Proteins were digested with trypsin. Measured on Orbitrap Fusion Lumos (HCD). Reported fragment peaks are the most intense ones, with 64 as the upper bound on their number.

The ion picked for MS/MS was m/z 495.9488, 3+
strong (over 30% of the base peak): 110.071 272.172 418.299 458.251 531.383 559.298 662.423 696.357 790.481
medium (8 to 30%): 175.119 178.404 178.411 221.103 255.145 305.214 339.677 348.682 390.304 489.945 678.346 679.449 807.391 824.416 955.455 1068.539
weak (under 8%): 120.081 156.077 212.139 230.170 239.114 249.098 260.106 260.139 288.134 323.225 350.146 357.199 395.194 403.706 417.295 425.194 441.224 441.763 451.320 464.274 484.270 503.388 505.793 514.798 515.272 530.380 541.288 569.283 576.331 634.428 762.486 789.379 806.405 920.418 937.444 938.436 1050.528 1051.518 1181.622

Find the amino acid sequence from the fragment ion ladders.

Precursor m/z 495.9488, charge 3+, neutral mass 1484.825 Da.

y ladder, read from the C-terminal end, beginning with water plus a proton (19.018):
y1 175.119: +156.101 = R
y2 272.172: +97.053 = P
y3 458.251: +186.079 = W
y4 559.298: +101.047 = T
y5 696.357: +137.059 = H
y6 824.416: +128.059 = Q
y7 955.455: +131.039 = M
y8 1068.539: +113.084 = L/I
The whole peptide (MH+) lies 417.29 above the last y ion, matching L/I with the terminal +304.21

The b series is read from the N-terminus and starts from a proton (1.007):
b1 418.299: +417.292 = L/I with the terminal +304.21
b2 531.383: +113.084 = L/I
b3 662.423: +131.040 = M
b4 790.481: +128.058 = Q

The peptide matched here is (tmtpro)-LLMQHTWPR; its mass is calculated as 1484.825 Da. The mass differences alone cannot distinguish L from I.

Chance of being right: 0.99
Annotation: {"y1 +R": 175.12, "y2 +P": 272.17, "y3 +W": 458.25, "y4 +T": 559.30, "y5 +H": 696.36, "y5++": 348.68, "y6 +Q": 824.42, "y7 +M": 955.46, "y8 +L": 1068.54, "b1 +(tmtpro)-L": 418.30, "b2 +L": 531.38, "b3 +M": 662.42, "b4 +Q": 790.48, "b5++ +H": 464.27, "b6++ +T": 514.80, "y2-NH3": 255.15, "y3-NH3": 441.22, "y4-H2O": 541.29, "y5-H2O": 678.35, "y5-H2O++": 339.68, "y6-H2O": 806.41, "y6-NH3": 807.39, "y6-H2O++": 403.71, "y7-H2O": 937.44, "y7-NH3": 938.44, "y8-H2O": 1050.53, "y8-NH3": 1051.52, "b6-H2O++": 505.79, "a1": 390.30, "a2": 503.39, "a3": 634.43, "a4": 762.49, "precursor-H2O+++": 489.95, "internal-HT-H2O": 221.10, "internal-HT": 239.11, "internal-MQ": 260.11, "internal-TW-CO": 260.14, "internal-TW": 288.13, "internal-HTW": 425.19, "Imm-H": 110.07, "cleaved tag": 305.21}